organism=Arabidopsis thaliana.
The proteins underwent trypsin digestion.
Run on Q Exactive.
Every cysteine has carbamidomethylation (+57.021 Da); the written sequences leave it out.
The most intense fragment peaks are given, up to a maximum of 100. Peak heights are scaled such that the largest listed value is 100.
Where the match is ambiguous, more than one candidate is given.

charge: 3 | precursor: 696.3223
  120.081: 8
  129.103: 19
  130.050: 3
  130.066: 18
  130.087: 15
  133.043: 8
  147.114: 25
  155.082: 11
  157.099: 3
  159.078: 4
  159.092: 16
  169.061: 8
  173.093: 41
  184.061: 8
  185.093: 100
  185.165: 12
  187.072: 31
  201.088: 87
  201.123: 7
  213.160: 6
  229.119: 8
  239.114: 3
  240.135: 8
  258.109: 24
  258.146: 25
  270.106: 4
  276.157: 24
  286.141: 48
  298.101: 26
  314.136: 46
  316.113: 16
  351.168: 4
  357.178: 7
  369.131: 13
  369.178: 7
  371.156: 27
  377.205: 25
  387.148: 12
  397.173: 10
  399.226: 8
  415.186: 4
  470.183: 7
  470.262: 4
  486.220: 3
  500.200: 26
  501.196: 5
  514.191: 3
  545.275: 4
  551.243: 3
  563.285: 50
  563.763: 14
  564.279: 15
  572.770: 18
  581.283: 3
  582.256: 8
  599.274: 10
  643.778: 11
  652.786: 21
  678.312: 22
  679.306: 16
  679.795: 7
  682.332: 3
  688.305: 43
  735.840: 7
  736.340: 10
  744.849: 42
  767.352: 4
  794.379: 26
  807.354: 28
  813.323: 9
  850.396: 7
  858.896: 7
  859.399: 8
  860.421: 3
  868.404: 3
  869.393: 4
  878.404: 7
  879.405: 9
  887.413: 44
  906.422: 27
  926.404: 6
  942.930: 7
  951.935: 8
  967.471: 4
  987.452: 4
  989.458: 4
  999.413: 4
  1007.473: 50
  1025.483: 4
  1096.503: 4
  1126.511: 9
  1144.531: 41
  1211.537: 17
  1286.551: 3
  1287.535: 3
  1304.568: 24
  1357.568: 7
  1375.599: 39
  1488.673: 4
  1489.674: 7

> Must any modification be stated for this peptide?
Yes. Mods: acetylation on the N-terminus.

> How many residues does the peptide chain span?
18 residues long.

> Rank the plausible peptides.
- [Acetyl]-AAEGEVIACHTVEDWTEK (0.99)

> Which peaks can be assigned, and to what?
147.114  y1
276.157  y2
377.205  y3
563.285  y4
678.312  y5
807.354  y6
906.422  y7
1007.473  y8
1144.531  y9
572.770  y9 2+
1304.568  y10
652.786  y10 2+
1375.599  y11
688.305  y11 2+
1488.673  y12
744.849  y12 2+
794.379  y13 2+
858.896  y14 2+
887.413  y15 2+
951.935  y16 2+
987.452  y17 2+
185.093  b2
314.136  b3
371.156  b4
500.200  b5
599.274  b6
129.103  y1-H2O
130.087  y1-NH3
258.146  y2-H2O
545.275  y4-H2O
989.458  y8-H2O
1126.511  y9-H2O
563.763  y9-H2O 2+
1286.551  y10-H2O
1287.535  y10-NH3
643.778  y10-H2O 2+
679.795  y11-NH3 2+
735.840  y12-H2O 2+
736.340  y12-NH3 2+
850.396  y14-NH3 2+
878.404  y15-H2O 2+
942.930  y16-H2O 2+
157.099  a2
286.141  a3
159.078  internal EG-CO
169.061  internal EG-H2O
173.093  internal AE-CO
185.165  internal VI-CO
187.072  internal EG
201.088  internal AE
201.123  internal TV
213.160  internal VI
229.119  internal EV
239.114  internal HT
258.109  internal AEG
316.113  internal EGE
399.226  internal GEVI
415.186  internal EGEV
470.183  internal ACHT
133.043  imm(C(cam))
159.092  imm(W)
859.399  y14 2+ 13C

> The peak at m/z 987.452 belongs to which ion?
The peak at m/z 987.452 comes from y17 2+, that is, the last 17 residues (AEGEVIACHTVEDWTEK), charge 2+.

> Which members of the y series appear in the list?
y1, y2, y3, y4, y5, y6, y7, y8, y9, y10, y11, y12, y13, y14, y15, y16 and y17.

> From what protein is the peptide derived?
Thioredoxin H3 (TRX3, Q42403), residues 2 to 19.